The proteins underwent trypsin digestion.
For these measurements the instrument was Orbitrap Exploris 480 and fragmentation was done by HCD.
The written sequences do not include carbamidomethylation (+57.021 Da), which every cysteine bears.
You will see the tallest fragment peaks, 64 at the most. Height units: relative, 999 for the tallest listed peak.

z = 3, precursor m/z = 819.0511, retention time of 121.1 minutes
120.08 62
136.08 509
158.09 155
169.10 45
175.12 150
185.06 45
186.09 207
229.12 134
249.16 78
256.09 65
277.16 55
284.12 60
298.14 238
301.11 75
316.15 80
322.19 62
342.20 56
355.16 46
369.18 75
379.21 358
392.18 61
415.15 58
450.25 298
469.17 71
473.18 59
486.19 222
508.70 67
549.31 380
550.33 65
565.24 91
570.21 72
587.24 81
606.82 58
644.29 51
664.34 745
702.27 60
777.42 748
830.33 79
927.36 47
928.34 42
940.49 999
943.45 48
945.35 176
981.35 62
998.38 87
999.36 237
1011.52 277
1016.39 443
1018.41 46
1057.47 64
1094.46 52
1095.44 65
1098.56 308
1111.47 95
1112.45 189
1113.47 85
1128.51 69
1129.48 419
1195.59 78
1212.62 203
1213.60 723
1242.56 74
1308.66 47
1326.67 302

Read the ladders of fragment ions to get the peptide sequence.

The precursor at m/z 819.0511, charge 3+, has a neutral mass of 2454.131 Da.

From the C-terminus, the y series, with water plus one proton (19.018) as its origin:
y1 175.12: +156.10 = R
y2 322.19: +147.07 = F
y3 379.21: +57.02 = G
y4 450.25: +71.04 = A
y5 549.31: +99.06 = V
y6 664.34: +115.03 = D
y7 777.42: +113.08 = L/I
y8 940.49: +163.07 = Y
y9 1011.52: +71.03 = A
y10 1098.56: +87.04 = S
y12 1326.67: +228.11 = a gap (could be D + L/I, or E + V, or M + P, in either order)
Taking the last y ion from MH+ leaves 1128.47 = a gap, left open

Starting from a proton (1.007), the b series reads from the N-terminus:
b2 186.09: +185.08 = a gap (could be A + N, or G + Q, in either order)
b3 301.11: +115.02 = D
b4 415.15: +114.04 = N
b5 486.19: +71.04 = A
b6 587.24: +101.05 = T
b7 702.27: +115.03 = D
b8 830.33: +128.06 = Q
b9 945.35: +115.02 = D
b10 1016.39: +71.04 = A
b11 1129.48: +113.09 = L/I
b12 1242.56: +113.08 = L/I

b 1242.56 plus y 1098.56 differs from the neutral mass plus two protons by 115.03 = D

The steps fix [185.08]DNATDQDALLDSAYLDVAGFR, where a mass stands for residues that they leave open. Leu and Ile weigh the same, so both are written L.

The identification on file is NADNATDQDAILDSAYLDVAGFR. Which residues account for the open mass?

185.08 Da is NA, whose residues add up to 185.080.
The whole peptide comes to 2454.130 Da, against 2454.131 measured.

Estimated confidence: almost certain, 99%
Interpreted peaks: 175.12: y_1 +R, 322.19: y_2 +F, 379.21: y_3 +G, 450.25: y_4 +A, 549.31: y_5 +V, 664.34: y_6 +D, 777.42: y_7 +L, 940.49: y_8 +Y, 1011.52: y_9 +A, 1098.56: y_10 +S, 1326.67: y_12 +LD, 186.09: b_2 +NA, 301.11: b_3 +D, 415.15: b_4 +N, 486.19: b_5 +A, 587.24: b_6 +T, 702.27: b_7 +D, 830.33: b_8 +Q, 945.35: b_9 +D, 1016.39: b_10 +A, 1129.48: b_11 +I, 1242.56: b_12 +L, 1308.66: y_12-H2O, 469.17: b_5-NH3, 570.21: b_6-NH3, 998.38: b_10-H2O, 999.36: b_10-NH3, 1112.45: b_11-NH3, 158.09: a_2, 229.12: LD internal, 249.16: YL-CO internal, 277.16: YL internal, 298.14: LDS-H2O internal, 316.15: LDS internal, 342.20: ILD internal, 392.18: YLD internal, 120.08: imm(F), 136.08: imm(Y)